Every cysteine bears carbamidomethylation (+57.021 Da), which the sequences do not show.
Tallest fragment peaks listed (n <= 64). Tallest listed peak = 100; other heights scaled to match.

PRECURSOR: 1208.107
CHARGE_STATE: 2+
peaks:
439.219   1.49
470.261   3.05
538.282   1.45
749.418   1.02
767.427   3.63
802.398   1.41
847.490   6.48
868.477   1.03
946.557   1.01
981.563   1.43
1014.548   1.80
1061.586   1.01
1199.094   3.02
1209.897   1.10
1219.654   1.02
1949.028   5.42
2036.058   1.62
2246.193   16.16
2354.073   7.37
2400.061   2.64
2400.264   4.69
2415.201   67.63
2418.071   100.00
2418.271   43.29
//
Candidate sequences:
1. EHWVHILVPAGFVFGCYLDR 0.60
Precursor neutral mass: 2414.199 Da
Interpreted peaks:
  802.40 b6
  1014.55 b8
  1199.09 precursor-H2O++
  2415.20 precursor

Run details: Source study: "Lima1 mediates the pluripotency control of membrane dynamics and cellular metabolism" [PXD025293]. Organism: Mus musculus. Recorded for this sample: treatment: proximity-dependent biotinylation of Lima1 interactors; extract: anti-biotin antibody enrichment of biotinylated peptides. Protease used: trypsin. Acquisition was done on timsTOF Pro. Note that fragments of known charge are reported as if singly charged.